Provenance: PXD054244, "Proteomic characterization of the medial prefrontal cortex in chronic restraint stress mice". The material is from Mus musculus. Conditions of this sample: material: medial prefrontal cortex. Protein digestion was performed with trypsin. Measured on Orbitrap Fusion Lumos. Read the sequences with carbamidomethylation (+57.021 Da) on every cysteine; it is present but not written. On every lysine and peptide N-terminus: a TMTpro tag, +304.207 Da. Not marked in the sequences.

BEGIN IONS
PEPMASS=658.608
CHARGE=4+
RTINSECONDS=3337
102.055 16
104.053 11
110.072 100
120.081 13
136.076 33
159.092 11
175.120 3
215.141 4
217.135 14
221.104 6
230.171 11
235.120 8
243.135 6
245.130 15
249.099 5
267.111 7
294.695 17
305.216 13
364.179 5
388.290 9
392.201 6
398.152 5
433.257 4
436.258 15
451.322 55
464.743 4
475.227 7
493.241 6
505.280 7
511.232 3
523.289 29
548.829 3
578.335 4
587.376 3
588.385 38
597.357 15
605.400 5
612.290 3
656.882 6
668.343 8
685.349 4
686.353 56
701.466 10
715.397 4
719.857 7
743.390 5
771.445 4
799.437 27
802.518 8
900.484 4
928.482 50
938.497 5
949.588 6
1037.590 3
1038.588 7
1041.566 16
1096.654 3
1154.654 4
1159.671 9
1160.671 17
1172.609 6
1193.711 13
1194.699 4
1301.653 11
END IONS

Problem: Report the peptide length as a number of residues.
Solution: 16 residues.

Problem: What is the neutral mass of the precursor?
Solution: 2630.403 Da = 4 × (m/z − 1.00728).

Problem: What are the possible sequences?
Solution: MSYLELMEHPFFTLHK - 0.99

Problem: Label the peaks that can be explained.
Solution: immonium H (110.072); b3 (686.353); y1 (451.322); b5 (928.482); y2 (588.385); immonium Y (136.076); b2 (523.289); b4 (799.437); y2(2+) (294.695); immonium E (102.055); b6 (1041.566); y7(2+) (597.357); int PF (245.130); b1 (436.258); int PF-CO (217.135); cleaved tag (305.216); immonium F (120.081); y7 (1193.711); immonium M (104.053); b8 (1301.653); y3 (701.466); b3-H2O (668.343); int HP (235.120); y4 (802.518); b2-H2O (505.280); b9(2+) (719.857); int EH (267.111); int LE (243.135); y5 (949.588); y8-H2O(2+) (656.882); b7 (1172.609); int PFF (392.201); int EH-H2O (249.099); int MEH (398.152); int PFFTLH (743.390); a4 (771.445); a5 (900.484); int TL (215.141); y6(2+) (548.829); y6 (1096.654); int EHPF (511.232)

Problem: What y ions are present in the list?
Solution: y1, y2, y3, y4, y5, y6 and y7.

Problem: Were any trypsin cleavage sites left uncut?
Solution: No, none.

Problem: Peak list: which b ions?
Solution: b1, b2, b3, b4, b5, b6, b7, b8 and b9.